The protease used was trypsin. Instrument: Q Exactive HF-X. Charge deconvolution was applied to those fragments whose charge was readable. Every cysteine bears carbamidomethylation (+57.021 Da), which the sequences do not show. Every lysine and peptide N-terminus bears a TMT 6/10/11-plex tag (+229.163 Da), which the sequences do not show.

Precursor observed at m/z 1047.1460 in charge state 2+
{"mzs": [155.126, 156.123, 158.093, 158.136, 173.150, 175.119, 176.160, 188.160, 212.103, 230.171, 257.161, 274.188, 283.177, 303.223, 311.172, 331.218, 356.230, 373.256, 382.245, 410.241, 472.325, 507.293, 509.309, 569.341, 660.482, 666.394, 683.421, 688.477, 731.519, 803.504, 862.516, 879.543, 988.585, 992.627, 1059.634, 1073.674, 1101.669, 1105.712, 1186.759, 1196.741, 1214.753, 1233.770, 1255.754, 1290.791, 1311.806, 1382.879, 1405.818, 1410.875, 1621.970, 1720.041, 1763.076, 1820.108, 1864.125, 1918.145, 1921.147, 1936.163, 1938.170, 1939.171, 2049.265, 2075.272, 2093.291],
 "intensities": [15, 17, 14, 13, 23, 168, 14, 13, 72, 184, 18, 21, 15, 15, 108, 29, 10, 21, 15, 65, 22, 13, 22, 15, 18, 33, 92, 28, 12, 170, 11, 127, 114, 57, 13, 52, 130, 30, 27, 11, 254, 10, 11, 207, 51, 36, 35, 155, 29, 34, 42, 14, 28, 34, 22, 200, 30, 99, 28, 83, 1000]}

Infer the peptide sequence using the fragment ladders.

Precursor m/z = 1047.1460, charge = 2+, neutral mass = 2092.277 Da.

y ladder, starting at 19.018 for water plus a proton, read from the C-terminus:
y1 175.119: +156.101 = R
y2 274.188: +99.069 = V
y3 373.256: +99.068 = V
y4 472.325: +99.069 = V
y6 683.421: +211.096 = possibly N + P
y8 879.543: +196.122 = possibly P + V
y9 992.627: +113.084 = L/I
y10 1105.712: +113.085 = L/I
y11 1233.770: +128.058 = Q
y12 1290.791: +57.021 = G
y13 1405.818: +115.027 = D
y14 1763.076: +357.258 = K(+229.16)
Difference between MH+ and the last y ion: 330.21 = T with the terminal +229.16

The b ions, taken from the N-terminus, build up from a proton (1.007):
b1 331.218: +330.211 = T with the terminal +229.16
b2 688.477: +357.259 = K(+229.16)
b3 803.504: +115.027 = D
b5 988.585: +185.081 = possibly A + N, or G + Q
b6 1101.669: +113.084 = L/I
b7 1214.753: +113.084 = L/I
b8 1311.806: +97.053 = P
b9 1410.875: +99.069 = V
b11 1621.970: +211.095 = possibly N + P
b13 1820.108: +198.138 = maybe V + V
Between the last b ion and the whole peptide (MH+ - H2O): 255.17 = possibly R + V

Sequence with mass gaps: TKDGQLLPV(211.095 Da)VVVR. L = Leu or Ile.

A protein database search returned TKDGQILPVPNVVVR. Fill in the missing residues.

The gap of 211.095 is PN, calculated 211.096.
The peptide's calculated mass is 2092.277 Da.

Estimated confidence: near certain, 99%
Fragment annotation:
ion	m/z
precursor	2093.291
b7	1214.753
y12	1290.791
tag ion	230.171
b3	803.504
y1	175.119
b9	1410.875
b6	1101.669
y8	879.543
b5	988.585
internal-VPN	311.172
y6	683.421
internal-PN	212.103
internal-VPNV	410.241
y9	992.627
a6	1073.674
b8	1311.806
y14	1763.076
a9	1382.879
y13	1405.818
y6-NH3	666.394
y10	1105.712
b1	331.218
b11	1621.970
b2	688.477
a7	1186.759
y4	472.325
internal-PNVVV	509.309
y3	373.256
y2	274.188
a2	660.482
y2-NH3	257.161
a1	303.223
y5-NH3	569.341
y1-NH3	158.093
b13	1820.108
internal-PVPNV	507.293
y8-NH3	862.516
b7-H2O	1196.741
y11	1233.770
y3-NH3	356.230